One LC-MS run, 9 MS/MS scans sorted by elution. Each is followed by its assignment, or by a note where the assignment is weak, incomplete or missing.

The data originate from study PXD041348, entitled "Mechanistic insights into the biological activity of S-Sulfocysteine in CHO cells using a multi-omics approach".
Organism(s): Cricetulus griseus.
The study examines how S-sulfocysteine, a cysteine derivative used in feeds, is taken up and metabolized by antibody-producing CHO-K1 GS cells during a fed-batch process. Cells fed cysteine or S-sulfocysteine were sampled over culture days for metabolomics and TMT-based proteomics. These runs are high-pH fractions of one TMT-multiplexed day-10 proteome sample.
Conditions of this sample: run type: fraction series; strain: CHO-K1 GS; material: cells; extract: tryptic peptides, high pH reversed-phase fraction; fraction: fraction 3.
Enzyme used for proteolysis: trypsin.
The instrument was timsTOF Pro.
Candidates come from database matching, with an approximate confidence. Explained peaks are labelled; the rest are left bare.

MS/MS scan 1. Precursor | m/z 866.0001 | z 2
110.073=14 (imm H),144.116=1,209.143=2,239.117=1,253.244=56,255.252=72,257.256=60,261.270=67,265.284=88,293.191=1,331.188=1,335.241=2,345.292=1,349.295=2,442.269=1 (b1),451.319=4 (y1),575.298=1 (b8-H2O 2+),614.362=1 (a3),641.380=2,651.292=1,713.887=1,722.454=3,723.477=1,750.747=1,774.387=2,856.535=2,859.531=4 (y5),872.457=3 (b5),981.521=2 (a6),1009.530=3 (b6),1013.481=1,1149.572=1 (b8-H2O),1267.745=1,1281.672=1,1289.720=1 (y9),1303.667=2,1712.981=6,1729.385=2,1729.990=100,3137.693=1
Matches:
#1 [+304.2071]-HAEMVHTGLK[+304.2071] - strong
PTMs: a TMTpro tag on the N-terminus and a TMTpro tag on K10; Calculated mass: 1729.9795 Da; Source protein: Adenylyl cyclase-associated protein (Cap1, G3HN88)

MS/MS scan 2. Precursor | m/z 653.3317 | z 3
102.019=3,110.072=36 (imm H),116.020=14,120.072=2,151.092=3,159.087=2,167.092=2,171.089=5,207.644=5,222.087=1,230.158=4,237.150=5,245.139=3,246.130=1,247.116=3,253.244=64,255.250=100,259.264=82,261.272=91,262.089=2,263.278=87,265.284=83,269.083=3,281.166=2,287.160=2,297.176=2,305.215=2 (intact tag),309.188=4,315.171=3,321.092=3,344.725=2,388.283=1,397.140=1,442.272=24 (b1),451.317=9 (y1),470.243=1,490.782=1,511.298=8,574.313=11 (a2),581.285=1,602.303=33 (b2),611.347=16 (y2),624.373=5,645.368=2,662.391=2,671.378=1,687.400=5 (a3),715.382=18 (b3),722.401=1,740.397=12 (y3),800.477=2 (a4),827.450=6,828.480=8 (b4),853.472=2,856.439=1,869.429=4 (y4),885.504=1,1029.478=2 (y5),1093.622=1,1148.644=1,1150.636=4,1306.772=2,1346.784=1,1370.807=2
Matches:
#1 [+304.2071]-HC[+57.0215]LLTC[+57.0215]EEC[+57.0215]K[+304.2071] - very strong
PTMs: a TMTpro tag on the N-terminus, carbamidomethylation on C2, carbamidomethylation on C6, carbamidomethylation on C9 and a TMTpro tag on K10; Calculated mass: 1956.9717 Da; Source protein: OCIA domain containing 2 (Ociad2, G3IEB3)

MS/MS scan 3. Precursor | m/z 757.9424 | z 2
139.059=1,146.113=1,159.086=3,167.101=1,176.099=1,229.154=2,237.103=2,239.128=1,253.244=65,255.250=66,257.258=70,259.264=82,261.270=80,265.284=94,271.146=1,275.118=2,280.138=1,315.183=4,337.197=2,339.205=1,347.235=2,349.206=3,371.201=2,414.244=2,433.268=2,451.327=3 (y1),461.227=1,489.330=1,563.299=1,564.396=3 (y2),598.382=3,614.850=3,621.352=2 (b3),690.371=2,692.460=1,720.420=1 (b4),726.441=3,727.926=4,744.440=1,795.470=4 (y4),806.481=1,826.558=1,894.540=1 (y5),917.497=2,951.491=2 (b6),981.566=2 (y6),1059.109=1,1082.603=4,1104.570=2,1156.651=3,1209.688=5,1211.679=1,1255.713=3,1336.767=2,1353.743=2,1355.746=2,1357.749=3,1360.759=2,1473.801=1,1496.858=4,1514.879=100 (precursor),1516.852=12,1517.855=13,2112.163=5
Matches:
#1 [+304.2071]-TQSVAC[+57.0215]IK[+304.2071] - strong
PTMs: a TMTpro tag on the N-terminus, carbamidomethylation on C6 and a TMTpro tag on K8; Calculated mass: 1513.8783 Da

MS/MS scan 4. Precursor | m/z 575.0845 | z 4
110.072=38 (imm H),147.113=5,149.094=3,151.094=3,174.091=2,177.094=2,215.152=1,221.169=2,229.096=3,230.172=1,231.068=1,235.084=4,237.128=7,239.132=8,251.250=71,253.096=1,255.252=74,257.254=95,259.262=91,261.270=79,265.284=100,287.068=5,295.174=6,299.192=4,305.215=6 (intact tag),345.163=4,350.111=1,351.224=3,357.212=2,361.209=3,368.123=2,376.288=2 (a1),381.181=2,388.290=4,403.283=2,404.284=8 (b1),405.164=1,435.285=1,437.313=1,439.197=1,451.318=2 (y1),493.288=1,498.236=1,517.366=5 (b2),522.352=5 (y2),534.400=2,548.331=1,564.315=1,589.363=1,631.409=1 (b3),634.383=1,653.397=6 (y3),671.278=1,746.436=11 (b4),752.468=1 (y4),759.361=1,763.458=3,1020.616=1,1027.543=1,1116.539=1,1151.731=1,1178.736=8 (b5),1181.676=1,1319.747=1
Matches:
#1 [+304.2071]-VINDK[+304.2071]HDDVMAK[+304.2071] - strong
PTMs: a TMTpro tag on the N-terminus, a TMTpro tag on K5 and a TMTpro tag on K12; Calculated mass: 2296.3031 Da

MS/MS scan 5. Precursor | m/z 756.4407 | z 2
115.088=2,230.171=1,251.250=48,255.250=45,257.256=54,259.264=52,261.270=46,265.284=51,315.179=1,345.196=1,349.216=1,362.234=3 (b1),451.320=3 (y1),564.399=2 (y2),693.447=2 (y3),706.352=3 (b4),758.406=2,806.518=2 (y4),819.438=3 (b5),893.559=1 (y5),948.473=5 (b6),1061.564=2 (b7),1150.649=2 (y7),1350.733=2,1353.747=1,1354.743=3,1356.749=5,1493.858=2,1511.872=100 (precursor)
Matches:
#1 [+304.2071]-GPC[+57.0215]SLEIK[+304.2071] - strong
PTMs: a TMTpro tag on the N-terminus, carbamidomethylation on C3 and a TMTpro tag on K8; Calculated mass: 1510.8674 Da

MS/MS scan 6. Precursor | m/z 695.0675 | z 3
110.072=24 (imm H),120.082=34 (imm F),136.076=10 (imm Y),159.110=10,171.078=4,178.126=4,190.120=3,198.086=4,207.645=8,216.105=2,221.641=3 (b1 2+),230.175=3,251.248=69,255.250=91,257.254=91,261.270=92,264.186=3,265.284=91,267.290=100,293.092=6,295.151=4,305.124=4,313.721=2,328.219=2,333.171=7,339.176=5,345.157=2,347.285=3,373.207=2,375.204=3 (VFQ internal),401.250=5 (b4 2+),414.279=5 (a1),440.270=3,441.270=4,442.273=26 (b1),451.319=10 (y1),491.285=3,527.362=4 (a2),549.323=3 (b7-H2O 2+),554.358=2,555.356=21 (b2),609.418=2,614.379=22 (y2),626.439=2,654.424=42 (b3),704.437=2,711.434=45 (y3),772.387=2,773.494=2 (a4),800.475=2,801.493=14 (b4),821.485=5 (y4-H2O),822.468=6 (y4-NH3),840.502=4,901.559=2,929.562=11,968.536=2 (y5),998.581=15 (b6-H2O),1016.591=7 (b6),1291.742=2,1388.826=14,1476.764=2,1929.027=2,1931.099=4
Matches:
#1 [+304.2071]-HLVFQSVEQPYK[+304.2071] - very strong
PTMs: a TMTpro tag on the N-terminus and a TMTpro tag on K12; Calculated mass: 2082.1759 Da; Source protein: NADH dehydrogenase [ubiquinone] iron-sulfur protein 5 (Ndufs5, A0A3L7I7X9)

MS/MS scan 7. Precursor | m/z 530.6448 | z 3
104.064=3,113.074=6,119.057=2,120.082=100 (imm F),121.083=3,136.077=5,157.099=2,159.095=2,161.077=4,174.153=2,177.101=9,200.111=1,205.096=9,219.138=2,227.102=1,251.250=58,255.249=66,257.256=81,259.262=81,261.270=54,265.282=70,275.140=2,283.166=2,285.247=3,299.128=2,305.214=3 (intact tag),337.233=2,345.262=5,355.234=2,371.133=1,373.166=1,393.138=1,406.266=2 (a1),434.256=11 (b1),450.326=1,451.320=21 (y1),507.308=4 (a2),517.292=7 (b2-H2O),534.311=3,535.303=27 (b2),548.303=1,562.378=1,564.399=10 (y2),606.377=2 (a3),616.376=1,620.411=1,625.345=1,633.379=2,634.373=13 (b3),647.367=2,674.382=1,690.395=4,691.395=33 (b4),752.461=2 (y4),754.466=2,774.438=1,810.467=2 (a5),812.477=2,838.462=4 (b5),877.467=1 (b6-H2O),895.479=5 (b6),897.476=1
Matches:
#1 [+304.2071]-ETVGFGMLK[+304.2071] - very strong
PTMs: a TMTpro tag on the N-terminus and a TMTpro tag on K9; Calculated mass: 1588.9144 Da; Source protein: Ragulator complex protein LAMTOR2 (Lamtor2, G3HG98)

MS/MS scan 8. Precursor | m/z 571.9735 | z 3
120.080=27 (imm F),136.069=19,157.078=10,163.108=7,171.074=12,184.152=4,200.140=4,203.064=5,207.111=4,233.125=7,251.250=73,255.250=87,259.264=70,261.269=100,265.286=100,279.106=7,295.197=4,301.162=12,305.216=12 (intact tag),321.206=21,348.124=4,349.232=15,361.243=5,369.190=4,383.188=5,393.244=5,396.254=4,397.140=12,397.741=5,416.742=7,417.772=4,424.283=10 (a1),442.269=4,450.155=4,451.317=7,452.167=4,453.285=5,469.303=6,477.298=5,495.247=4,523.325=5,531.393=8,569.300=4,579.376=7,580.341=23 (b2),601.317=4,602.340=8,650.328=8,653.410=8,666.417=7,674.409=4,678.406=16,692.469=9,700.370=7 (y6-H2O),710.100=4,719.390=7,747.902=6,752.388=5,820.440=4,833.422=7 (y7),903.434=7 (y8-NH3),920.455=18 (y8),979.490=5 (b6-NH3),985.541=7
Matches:
#1 [+304.2071]-FQLTSDEMGLLR - strong
PTMs: a TMTpro tag on the N-terminus; Calculated mass: 1712.9092 Da; Source protein: Conserved oligomeric Golgi complex subunit 6 (Cog6, G3I7P9)

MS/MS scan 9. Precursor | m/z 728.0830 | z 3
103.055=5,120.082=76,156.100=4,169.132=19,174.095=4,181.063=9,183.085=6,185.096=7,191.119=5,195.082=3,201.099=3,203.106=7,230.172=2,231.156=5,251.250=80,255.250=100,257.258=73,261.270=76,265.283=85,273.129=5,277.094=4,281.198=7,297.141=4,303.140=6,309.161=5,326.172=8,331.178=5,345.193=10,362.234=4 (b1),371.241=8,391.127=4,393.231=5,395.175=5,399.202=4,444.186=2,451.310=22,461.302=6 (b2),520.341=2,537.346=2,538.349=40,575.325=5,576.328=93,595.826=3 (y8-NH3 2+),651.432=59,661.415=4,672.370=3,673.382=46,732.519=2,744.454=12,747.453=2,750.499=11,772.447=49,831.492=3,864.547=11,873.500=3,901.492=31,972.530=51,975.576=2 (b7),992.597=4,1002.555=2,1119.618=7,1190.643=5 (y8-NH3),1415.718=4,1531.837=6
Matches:
#1 [+304.2071]-GVVSLSQELSSPDQK[+304.2071] - weak